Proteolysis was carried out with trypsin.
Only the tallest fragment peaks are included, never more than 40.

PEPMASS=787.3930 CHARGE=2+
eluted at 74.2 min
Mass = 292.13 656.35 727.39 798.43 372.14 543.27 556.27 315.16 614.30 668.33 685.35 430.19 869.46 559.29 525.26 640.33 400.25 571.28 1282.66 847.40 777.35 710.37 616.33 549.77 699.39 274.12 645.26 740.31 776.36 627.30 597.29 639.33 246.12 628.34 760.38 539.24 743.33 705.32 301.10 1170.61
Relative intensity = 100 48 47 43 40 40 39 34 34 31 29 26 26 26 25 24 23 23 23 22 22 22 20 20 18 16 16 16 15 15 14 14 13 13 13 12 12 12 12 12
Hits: {"ISNIDLAAANDAIC(cam)I": 0.90}
Mods: carbamidomethylation on C14; Monoisotopic mass: 1572.7818 Da; Mass error: -6.5 ppm; Explained intensity: 51%
Assignments: y2 at 292.13, b3 at 315.16, internal SNID at 430.19, b5-H2O at 525.26, b5 at 543.27, b6-NH3 at 639.33, b6 at 656.35, a7 at 699.39, y6 at 705.32, b7-NH3 at 710.37, b7 at 727.39, y7 at 776.36, b8 at 798.43, y8 at 847.40, b9 at 869.46, b13 at 1282.66